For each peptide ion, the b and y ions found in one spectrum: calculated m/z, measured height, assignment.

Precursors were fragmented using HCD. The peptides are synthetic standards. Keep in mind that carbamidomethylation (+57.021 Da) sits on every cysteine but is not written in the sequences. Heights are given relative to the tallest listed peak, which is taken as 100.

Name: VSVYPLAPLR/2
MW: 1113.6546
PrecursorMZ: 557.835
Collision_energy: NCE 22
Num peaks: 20
175.119 1 y1
187.108 7 b2
286.176 19 b3
288.203 1 y2
333.719 23 y6++
385.256 5 y3
415.250 21 y7++
449.239 21 b4
456.293 3 y4
464.784 5 y8++
508.300 2 y9++
546.292 1 b5
569.377 4 y5
659.376 1 b6
666.430 100 y6
730.413 2 b7
829.493 23 y7
928.561 7 y8
940.550 1 b9
1015.594 3 y9

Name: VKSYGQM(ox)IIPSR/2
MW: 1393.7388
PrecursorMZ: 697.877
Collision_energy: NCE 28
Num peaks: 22
175.119 7 y1
228.171 38 b2
262.151 3 y2
315.203 12 b3
359.204 100 y3
472.288 20 y4
478.266 4 b4
535.287 2 b5
540.779 2 y9++
584.295 4 y10++
585.372 7 y5
648.342 43 y11++
663.346 4 b6
732.407 10 y6
810.381 4 b7
860.466 8 y7
917.487 27 y8
923.466 9 b8
1036.550 33 b9
1080.551 23 y9
1133.602 1 b10
1167.583 81 y10

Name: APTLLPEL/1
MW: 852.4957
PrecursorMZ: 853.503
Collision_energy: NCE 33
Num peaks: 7
169.097 9 b2
261.145 5 y2
270.145 50 b3
358.197 80 y3
383.229 100 b4
471.281 12 y4
496.313 32 b5

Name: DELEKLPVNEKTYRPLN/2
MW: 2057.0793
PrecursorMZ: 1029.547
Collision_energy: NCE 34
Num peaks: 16
133.061 1 y1
245.077 100 b2
246.145 1 y2
343.198 4 y3
358.161 36 b3
487.203 14 b4
499.299 3 y4
567.799 1 y9++
615.298 2 b5
617.333 1 y10++
662.362 3 y5
665.859 5 y11++
728.383 20 b6
763.410 6 y6
891.505 8 y7
1020.547 3 y8

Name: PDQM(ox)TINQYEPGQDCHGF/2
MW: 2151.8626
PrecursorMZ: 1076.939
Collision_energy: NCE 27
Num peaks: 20
341.146 7 b3
360.167 2 y3
488.181 8 b4
520.197 6 y4
589.229 6 b5
635.224 5 y5
702.313 10 b6
816.356 7 b7
820.304 2 y7
917.357 100 y8
944.414 9 b8
965.888 5 b16++
994.399 6 b17++
1028.412 8 y17++
1046.400 18 y9
1107.478 6 b9
1209.463 12 y10
1236.520 25 b10
1337.521 5 y11
1451.564 15 y12

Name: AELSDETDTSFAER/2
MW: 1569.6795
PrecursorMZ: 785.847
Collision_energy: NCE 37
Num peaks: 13
175.119 59 y1
201.087 100 b2
304.162 16 y2
375.199 18 y3
522.267 12 y4
609.299 18 y5
710.347 70 y6
825.374 40 y7
926.421 45 y8
1055.464 38 y9
1170.491 39 y10
1257.523 63 y11
1370.607 20 y12

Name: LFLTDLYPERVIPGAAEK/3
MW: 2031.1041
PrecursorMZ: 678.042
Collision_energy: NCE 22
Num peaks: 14
147.113 4 y1
261.160 56 b2
374.244 9 b3
475.292 3 b4
572.304 16 y6
583.830 12 y11++
590.318 4 b5
665.362 19 y12++
721.904 12 y13++
779.417 27 y14++
829.941 68 y15++
866.466 4 b7
886.483 100 y16++
960.017 11 y17++

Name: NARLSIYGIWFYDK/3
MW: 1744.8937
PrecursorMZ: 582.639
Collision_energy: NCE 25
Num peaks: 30
147.113 5 y1
186.087 1 b2
262.140 7 y2
271.656 2 b5++
328.198 2 b6++
342.188 1 b3
379.679 17 y5++
409.730 4 b7++
425.203 15 y3
436.221 6 y6++
438.240 11 b8++
455.272 2 b4
464.732 2 y7++
494.782 3 b9++
542.305 21 b5
546.263 15 y8++
572.271 38 y4
587.822 6 b10++
655.389 71 b6
661.356 1 b11++
758.351 100 y5
780.914 3 y12++
816.433 3 y13++
818.452 18 b7
871.435 13 y6
875.473 67 b8
928.456 58 y7
988.557 29 b9
1091.520 16 y8
1174.637 1 b10

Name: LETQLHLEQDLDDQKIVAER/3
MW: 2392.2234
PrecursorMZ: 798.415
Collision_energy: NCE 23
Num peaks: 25
175.119 38 y1
243.134 15 b2
375.199 9 y3
422.256 44 y7++
472.240 9 b4
474.267 32 y4
479.769 31 y8++
587.351 37 y5
593.825 66 y10++
604.301 12 b10++
660.843 9 b11++
718.357 65 b12++
722.383 12 b6
775.870 12 b13++
779.889 26 y13++
835.467 11 b7
836.431 52 y14++
904.961 100 y15++
958.532 11 y8
961.503 44 y16++
1073.559 10 y9
1076.056 45 y18++
1110.063 27 b19++
1207.595 28 b10
1550.733 10 b13

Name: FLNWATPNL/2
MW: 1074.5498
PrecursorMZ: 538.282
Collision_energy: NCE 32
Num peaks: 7
132.102 31 y1
246.145 33 y2
261.160 24 b2
343.198 100 y3
375.203 31 b3
444.245 43 y4
733.367 11 b6

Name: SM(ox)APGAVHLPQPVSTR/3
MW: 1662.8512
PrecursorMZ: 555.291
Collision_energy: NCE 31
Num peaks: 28
175.119 3 y1
235.075 62 b2
276.167 1 y2
280.164 2 y5++
306.112 23 b3
363.199 4 y3
384.179 6 b8++
392.719 9 y7++
440.721 1 b9++
449.261 2 y8++
517.791 10 y9++
531.223 1 b6
559.320 28 y5
567.325 3 y10++
602.844 3 y11++
630.292 2 b7
631.354 7 y12++
679.881 74 y13++
687.378 3 y6
715.399 43 y14++
784.431 100 y7
788.917 1 y15++
880.435 1 b9
897.515 21 y8
1034.574 18 y9
1133.643 2 y10
1204.680 1 y11
1261.701 1 y12

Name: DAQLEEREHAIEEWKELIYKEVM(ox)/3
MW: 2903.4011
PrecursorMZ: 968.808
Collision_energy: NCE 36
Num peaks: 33
166.053 100 y1
187.071 26 b2
265.122 59 y2
315.130 36 b3
394.164 5 y3
428.214 9 b4
486.225 3 b8++
522.259 35 y4
554.755 77 b9++
557.257 4 b5
584.818 5 y9++
590.273 92 b10++
646.815 32 b11++
677.857 4 y10++
685.323 33 y5
711.336 47 b12++
775.858 58 b13++
798.407 18 y6
842.400 7 b7
868.897 14 b14++
911.491 14 y7
932.945 13 b15++
971.443 25 b8
997.466 20 b16++
1040.533 19 y8
1054.008 16 b17++
1108.502 18 b9
1110.550 11 b18++
1168.628 6 y9
1179.539 14 b10
1192.082 6 b19++
1292.623 10 b11
1421.666 5 b12

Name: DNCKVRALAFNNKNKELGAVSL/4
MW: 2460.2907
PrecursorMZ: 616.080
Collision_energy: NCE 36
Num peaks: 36
132.102 52 y1
219.134 100 y2
230.077 11 b2
282.141 1 b7+++
318.202 2 y3
387.190 5 b6++
390.108 5 b3
422.708 5 b7++
446.261 1 y5
479.250 5 b8++
511.265 1 b13+++
514.769 8 b9++
518.203 1 b4
549.279 1 b14+++
588.303 4 b10++
591.977 1 b15+++
617.271 2 b5
634.992 3 b16+++
645.325 4 b11++
672.686 2 b17+++
691.693 2 b18+++
702.346 2 b12++
715.372 11 b19+++
748.395 3 b20+++
766.394 2 b13++
777.406 1 b21+++
823.415 2 b14++
844.409 1 b7
887.462 2 b15++
930.525 1 y9
951.984 2 b16++
957.493 2 b8
1008.526 1 b17++
1028.531 3 b9
1072.555 3 b19++
1175.599 1 b10